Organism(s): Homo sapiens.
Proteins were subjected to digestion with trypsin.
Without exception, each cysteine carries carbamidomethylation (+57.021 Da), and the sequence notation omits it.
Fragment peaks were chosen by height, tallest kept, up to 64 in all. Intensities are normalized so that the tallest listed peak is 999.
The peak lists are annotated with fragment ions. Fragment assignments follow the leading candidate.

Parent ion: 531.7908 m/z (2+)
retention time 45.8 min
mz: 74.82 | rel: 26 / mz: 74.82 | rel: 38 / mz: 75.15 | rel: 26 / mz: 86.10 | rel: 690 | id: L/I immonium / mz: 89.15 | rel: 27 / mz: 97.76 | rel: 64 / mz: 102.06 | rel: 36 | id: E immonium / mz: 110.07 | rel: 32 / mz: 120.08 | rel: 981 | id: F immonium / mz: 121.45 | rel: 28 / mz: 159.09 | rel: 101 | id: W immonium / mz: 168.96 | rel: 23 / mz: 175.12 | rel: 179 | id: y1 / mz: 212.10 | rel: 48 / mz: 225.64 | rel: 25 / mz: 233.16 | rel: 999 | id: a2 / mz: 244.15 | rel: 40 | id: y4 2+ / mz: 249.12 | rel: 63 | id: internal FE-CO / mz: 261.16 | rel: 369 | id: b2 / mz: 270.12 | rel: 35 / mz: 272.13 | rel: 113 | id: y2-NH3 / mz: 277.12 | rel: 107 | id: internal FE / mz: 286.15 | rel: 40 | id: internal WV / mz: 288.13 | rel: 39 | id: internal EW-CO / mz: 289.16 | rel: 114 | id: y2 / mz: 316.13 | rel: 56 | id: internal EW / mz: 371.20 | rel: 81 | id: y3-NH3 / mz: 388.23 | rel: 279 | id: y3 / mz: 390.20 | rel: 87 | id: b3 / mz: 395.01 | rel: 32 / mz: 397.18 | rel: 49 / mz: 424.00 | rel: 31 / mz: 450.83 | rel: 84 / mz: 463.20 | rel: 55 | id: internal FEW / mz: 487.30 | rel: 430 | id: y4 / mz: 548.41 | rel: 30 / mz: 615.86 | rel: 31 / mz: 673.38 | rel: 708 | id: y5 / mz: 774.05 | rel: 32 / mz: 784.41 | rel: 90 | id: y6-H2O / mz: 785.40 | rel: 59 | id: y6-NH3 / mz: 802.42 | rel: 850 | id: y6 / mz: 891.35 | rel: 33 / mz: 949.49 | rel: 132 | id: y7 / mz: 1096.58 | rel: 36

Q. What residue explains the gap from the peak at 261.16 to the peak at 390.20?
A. A gap of 129.04 fits glutamate (E), residue mass 129.04.

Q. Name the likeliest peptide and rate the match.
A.
  LFEWVVNR: confident

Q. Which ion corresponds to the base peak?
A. m/z 233.16, ion a2, the first 2 residues (LF), charge 1+, minus CO.

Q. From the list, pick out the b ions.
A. b2 and b3.